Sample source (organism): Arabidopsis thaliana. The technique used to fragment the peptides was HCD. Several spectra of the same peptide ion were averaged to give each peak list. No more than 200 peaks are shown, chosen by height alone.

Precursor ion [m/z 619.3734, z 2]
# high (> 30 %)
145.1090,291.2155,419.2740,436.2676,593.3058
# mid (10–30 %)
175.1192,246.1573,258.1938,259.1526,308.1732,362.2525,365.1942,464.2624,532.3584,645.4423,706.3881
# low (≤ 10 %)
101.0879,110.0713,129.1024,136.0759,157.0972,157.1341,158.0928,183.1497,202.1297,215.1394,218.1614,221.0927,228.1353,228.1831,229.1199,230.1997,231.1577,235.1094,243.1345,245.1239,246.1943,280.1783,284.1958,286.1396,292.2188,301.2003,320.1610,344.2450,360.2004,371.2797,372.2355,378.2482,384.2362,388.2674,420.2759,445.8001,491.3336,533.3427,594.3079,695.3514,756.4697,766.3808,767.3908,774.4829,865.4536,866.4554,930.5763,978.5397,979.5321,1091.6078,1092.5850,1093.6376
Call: [iTRAQ4plex]-YGVELIGAK[iTRAQ4plex] (0.99)
Modified residues: an iTRAQ 4-plex tag on the N-terminus and an iTRAQ 4-plex tag on K9
Formula: C52[13C]6H96N12[15N]2O15
Theoretical neutral mass: 1236.7322 Da
Source protein: Carbamoyl phosphate synthase arginine-specific large chain, chloroplastic (CARB, Q42601)
Protein's organism: Arabidopsis thaliana
Ion assignments:
m/z 129.1024: GV-CO internal
m/z 136.0759: imm(Y)
m/z 145.1090: intact tag
m/z 157.0972: GV internal
m/z 215.1394: EL-CO internal
m/z 229.1199: VE internal
m/z 243.1345: EL internal
m/z 280.1783: a1
m/z 284.1958: LIG internal
m/z 286.1396: GVE internal
m/z 291.2155: y1
m/z 292.2188: y1 iso1
m/z 308.1732: b1
m/z 344.2450: y2-H2O
m/z 362.2525: y2
m/z 365.1942: b2
m/z 419.2740: y3
m/z 420.2759: y3 iso1
m/z 436.2676: a3
m/z 464.2624: b3
m/z 532.3584: y4
m/z 593.3058: b4
m/z 594.3079: b4 iso1
m/z 645.4423: y5
m/z 706.3881: b5
m/z 756.4697: y6-H2O
m/z 774.4829: y6
m/z 930.5763: y8